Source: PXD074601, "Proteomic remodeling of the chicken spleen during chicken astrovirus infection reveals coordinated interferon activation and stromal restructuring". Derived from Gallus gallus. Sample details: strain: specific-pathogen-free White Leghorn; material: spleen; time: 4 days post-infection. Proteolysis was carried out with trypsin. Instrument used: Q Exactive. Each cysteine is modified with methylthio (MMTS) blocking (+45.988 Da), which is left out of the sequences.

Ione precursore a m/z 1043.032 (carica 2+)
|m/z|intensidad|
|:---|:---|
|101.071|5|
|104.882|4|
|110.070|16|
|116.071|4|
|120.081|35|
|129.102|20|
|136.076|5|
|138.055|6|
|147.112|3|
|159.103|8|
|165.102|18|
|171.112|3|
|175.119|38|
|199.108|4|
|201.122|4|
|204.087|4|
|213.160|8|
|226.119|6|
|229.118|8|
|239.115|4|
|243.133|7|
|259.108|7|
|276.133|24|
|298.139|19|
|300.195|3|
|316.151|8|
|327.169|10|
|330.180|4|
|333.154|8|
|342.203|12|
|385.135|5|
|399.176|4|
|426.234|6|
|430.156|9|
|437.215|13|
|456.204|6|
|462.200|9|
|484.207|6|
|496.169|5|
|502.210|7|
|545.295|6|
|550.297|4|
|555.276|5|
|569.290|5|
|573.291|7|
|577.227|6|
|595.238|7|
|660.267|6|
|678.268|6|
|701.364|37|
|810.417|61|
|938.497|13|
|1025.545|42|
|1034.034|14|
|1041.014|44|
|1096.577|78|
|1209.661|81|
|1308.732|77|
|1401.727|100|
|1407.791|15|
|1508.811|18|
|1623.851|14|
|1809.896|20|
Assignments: 175.119 = y1, 437.215 = y3, 550.297 = y4, 810.417 = y6, 938.497 = y7, 1025.545 = y8, 1096.577 = y9, 1209.661 = y10, 1308.732 = y11, 1407.791 = y12, 1623.851 = y14, 276.133 = b2, 333.154 = b3, 462.200 = b4, 577.227 = b5, 678.268 = b6, 259.108 = b2-NH3, 660.267 = b6-H2O, 1034.034 = precursor-H2O++, 201.122 = int. TV, 213.160 = int. VI, 298.139 = int. DTV-H2O, 316.151 = int. DTV, 430.156 = int. QGED, 101.071 = imm(Q), 120.081 = imm(F), 136.076 = imm(Y)
Top candidate: FQGEDTVVIASKPYIFDR, probability 0.99
Formula: C96H145N23O29; Theoretical neutral mass: 2084.0579 Da; Explained intensity: 59%; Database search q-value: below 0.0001; Protein match: Kinesin-like protein (KIF5B, E1C3A1); Location: 33-50; Neutral mass: 2084.049 Da; Residues the ladder does not order: F1-Q2, P13-Y14, F16-D17